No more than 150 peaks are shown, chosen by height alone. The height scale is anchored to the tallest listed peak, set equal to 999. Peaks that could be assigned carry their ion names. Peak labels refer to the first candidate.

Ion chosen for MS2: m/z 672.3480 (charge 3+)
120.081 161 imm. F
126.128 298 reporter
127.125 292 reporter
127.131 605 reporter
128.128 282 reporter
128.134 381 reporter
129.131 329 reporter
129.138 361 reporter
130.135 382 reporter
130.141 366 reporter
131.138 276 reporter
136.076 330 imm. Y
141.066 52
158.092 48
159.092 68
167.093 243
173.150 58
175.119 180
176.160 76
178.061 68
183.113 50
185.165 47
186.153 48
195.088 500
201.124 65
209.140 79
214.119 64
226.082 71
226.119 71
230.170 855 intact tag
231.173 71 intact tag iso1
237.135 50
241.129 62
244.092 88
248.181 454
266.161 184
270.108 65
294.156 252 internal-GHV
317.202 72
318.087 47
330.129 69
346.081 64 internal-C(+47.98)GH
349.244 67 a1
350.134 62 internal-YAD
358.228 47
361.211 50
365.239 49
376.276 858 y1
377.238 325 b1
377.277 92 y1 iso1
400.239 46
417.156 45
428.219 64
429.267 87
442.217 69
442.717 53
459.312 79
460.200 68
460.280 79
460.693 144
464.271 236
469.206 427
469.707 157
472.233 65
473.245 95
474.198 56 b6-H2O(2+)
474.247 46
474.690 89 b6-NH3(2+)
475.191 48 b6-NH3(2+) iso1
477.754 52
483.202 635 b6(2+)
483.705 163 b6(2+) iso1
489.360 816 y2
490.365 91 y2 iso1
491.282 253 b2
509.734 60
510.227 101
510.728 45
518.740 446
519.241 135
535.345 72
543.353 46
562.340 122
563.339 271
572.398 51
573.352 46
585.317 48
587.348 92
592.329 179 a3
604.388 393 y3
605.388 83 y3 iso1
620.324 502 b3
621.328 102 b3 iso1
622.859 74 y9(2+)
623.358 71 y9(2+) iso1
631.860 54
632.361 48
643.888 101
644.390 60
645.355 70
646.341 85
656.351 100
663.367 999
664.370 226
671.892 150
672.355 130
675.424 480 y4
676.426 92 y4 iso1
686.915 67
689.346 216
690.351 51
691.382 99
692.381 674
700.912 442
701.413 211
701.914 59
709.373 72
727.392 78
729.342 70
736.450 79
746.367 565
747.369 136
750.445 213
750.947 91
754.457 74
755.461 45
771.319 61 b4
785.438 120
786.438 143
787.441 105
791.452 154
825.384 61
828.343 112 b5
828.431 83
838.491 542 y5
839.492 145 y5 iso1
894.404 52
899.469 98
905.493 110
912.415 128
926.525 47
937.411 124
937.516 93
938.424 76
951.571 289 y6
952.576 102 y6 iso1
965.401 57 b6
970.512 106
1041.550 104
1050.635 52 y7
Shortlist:
- (+229.16)-FNEC(+47.98)GHVLYADIK(+229.16) | 0.90
Modified residues: a TMT 6/10/11-plex tag on the N-terminus, trioxidation on C4 and a TMT 6/10/11-plex tag on K13 | Formula: C84[13C]8H141N19[15N]2O27S | Monoisotopic mass: 2014.0236 Da | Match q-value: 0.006 | From protein: Heterogeneous nuclear ribonucleoprotein M (HNRNPM, P52272) | Taxon: Homo sapiens

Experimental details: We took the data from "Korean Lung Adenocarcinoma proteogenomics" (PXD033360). The analysed material came from Homo sapiens. Proteolytic enzyme: trypsin. Acquired on Q Exactive with HCD.